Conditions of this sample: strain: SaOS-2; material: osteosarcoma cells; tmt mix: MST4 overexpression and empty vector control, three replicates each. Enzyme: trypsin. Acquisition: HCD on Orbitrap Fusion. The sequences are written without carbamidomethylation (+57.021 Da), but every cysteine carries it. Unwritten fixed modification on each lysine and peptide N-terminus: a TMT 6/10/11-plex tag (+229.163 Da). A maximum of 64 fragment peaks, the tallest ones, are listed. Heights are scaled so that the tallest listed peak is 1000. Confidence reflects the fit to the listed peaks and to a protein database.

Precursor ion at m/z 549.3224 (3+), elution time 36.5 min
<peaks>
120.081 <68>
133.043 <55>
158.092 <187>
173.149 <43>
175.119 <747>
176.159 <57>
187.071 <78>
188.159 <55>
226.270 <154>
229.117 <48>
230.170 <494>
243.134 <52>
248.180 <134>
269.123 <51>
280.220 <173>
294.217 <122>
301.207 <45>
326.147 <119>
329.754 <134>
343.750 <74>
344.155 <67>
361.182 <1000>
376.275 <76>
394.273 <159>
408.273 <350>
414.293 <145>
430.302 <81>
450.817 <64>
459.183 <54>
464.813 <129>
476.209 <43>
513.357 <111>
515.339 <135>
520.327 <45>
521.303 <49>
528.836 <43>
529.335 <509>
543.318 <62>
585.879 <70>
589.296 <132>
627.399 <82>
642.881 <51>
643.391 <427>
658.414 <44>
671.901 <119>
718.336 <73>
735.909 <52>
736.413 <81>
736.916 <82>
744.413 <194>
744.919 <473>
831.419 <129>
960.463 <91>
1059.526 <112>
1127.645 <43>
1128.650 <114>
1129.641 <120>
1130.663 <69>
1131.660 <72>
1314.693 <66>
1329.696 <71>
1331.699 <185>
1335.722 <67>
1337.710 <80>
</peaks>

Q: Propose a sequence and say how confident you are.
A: {"KVELELDGER": "99%"}

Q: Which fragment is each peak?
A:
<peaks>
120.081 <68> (n/a)
133.043 <55> (n/a)
158.092 <187> (y(1)-NH3+)
173.149 <43> (n/a)
175.119 <747> (y(1)+)
176.159 <57> (n/a)
187.071 <78> (internal GE)
188.159 <55> (n/a)
226.270 <154> (n/a)
229.117 <48> (internal VE)
230.170 <494> (cleaved tag)
243.134 <52> (internal EL)
248.180 <134> (n/a)
269.123 <51> (n/a)
280.220 <173> (n/a)
294.217 <122> (b(1)++)
301.207 <45> (n/a)
326.147 <119> (n/a)
329.754 <134> (n/a)
343.750 <74> (b(2)++)
344.155 <67> (y(3)-NH3+)
361.182 <1000> (y(3)+)
376.275 <76> (n/a)
394.273 <159> (n/a)
408.273 <350> (b(3)++)
414.293 <145> (n/a)
430.302 <81> (n/a)
450.817 <64> (n/a)
459.183 <54> (y(4)-NH3+)
464.813 <129> (b(4)++)
476.209 <43> (y(4)+)
513.357 <111> (n/a)
515.339 <135> (n/a)
520.327 <45> (b(5)-H2O++)
521.303 <49> (n/a)
528.836 <43> (n/a)
529.335 <509> (b(5)++)
543.318 <62> (p-H2O+++)
585.879 <70> (b(6)++)
589.296 <132> (y(5)+)
627.399 <82> (n/a)
642.881 <51> (n/a)
643.391 <427> (b(7)++)
658.414 <44> (n/a)
671.901 <119> (b(8)++)
718.336 <73> (y(6)+)
735.909 <52> (n/a)
736.413 <81> (n/a)
736.916 <82> (n/a)
744.413 <194> (n/a)
744.919 <473> (n/a)
831.419 <129> (y(7)+)
960.463 <91> (y(8)+)
1059.526 <112> (y(9)+)
1127.645 <43> (n/a)
1128.650 <114> (n/a)
1129.641 <120> (n/a)
1130.663 <69> (n/a)
1131.660 <72> (n/a)
1314.693 <66> (n/a)
1329.696 <71> (n/a)
1331.699 <185> (n/a)
1335.722 <67> (n/a)
1337.710 <80> (n/a)
</peaks>

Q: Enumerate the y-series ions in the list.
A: y1, y3, y4, y5, y6, y7, y8 and y9.

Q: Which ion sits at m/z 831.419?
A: The identity of the m/z 831.419 peak is y(7)+: the last 7 residues (LELDGER), charge 1+.

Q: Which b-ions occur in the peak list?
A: b1, b2, b3, b4, b5, b6, b7 and b8.

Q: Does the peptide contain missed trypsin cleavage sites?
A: Cleavage was missed after K1, for a total of 1.